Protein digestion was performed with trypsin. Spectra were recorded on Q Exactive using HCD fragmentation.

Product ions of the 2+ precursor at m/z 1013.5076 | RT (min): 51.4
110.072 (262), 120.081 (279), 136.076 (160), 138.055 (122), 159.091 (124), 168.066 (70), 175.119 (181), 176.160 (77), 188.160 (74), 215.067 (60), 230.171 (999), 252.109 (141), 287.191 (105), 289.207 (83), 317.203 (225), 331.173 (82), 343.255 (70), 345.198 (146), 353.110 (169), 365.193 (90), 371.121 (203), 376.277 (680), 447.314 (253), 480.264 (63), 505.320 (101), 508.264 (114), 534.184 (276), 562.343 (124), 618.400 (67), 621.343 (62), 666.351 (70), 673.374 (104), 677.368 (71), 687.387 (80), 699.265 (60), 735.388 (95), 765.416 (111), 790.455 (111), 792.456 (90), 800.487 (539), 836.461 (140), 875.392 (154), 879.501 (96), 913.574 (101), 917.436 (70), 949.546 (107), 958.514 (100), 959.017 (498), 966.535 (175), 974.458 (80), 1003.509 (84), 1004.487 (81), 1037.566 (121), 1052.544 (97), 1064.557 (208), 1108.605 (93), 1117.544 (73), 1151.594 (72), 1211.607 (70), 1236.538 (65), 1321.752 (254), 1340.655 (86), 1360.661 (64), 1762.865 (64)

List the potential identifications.
  (tmt)-SPWC(cam)DVFDIDDAK(tmt) 99%

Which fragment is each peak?
120.081,Imm-F
159.091,Imm-W
230.171,whole tag
289.207,a1
317.203,b1
376.277,y1
447.314,y2
562.343,y3
677.368,y4
790.455,y5
875.392,b5
974.458,b6
1004.487,precursor-H2O^2
1052.544,y7
1151.594,y8
1236.538,b8